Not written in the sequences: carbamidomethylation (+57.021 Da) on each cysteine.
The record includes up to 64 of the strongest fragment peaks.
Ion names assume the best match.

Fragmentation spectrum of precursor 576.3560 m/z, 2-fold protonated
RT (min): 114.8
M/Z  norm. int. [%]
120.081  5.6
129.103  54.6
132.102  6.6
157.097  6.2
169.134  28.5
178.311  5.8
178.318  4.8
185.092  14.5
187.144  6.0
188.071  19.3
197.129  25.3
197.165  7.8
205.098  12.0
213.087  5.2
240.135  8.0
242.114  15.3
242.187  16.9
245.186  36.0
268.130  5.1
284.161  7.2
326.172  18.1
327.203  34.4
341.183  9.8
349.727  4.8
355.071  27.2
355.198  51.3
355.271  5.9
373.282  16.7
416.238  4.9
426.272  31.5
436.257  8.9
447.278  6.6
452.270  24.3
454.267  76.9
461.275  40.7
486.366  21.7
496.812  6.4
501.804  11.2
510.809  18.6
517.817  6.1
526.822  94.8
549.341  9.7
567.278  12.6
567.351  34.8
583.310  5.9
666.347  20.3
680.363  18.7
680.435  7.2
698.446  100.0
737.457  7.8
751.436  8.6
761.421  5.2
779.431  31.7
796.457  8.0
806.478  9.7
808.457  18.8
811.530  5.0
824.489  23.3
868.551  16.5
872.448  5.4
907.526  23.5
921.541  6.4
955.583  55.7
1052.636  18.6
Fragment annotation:
| m/z | ion |
|---|---|
| 132.102 | y1 |
| 245.186 | y2 |
| 373.282 | y3 |
| 486.366 | y4 |
| 698.446 | y6 |
| 349.727 | y6^2 |
| 811.530 | y7 |
| 868.551 | y8 |
| 955.583 | y9 |
| 1052.636 | y10 |
| 526.822 | y10^2 |
| 197.129 | b2 |
| 284.161 | b3 |
| 341.183 | b4 |
| 454.267 | b5 |
| 666.347 | b7 |
| 779.431 | b8 |
| 907.526 | b9 |
| 510.809 | b10^2 |
| 355.271 | y3-18 |
| 680.435 | y6-18 |
| 517.817 | y10-18^2 |
| 436.257 | b5-18 |
| 761.421 | b8-18 |
| 501.804 | b10-18^2 |
| 169.134 | a2 |
| 426.272 | a5 |
| 751.436 | a8 |
| 567.351 | prec-18^2 |
| 157.097 | internal PS-28 |
| 185.092 | internal PS |
| 213.087 | internal PD |
| 242.114 | internal PSG |
| 242.187 | internal LK |
| 326.172 | internal LPD |
| 355.198 | internal PSGL |
| 567.278 | internal PSGLPD |
Possible sequences:
  VPSGLPDLKLL | 0.99
Mods: none
Molecular formula: C54H94N12O15
Calculated monoisotopic mass: 1150.6962 Da
Error: +1.1 ppm
Intensity explained: 69%
Backbone bonds with an ion: 9 of 10
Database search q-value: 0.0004
Measured neutral mass: 1150.697 Da
Peptide ends: one end was not made by the enzyme
Stretches of unproven order: P6-D7

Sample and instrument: Sample from Homo sapiens. Sample details: method: Orbitrap Fusion Lumos, chymotrypsin digest, EThcD. Protease for the digest: chymotrypsin. Fragment ions were generated by HCD.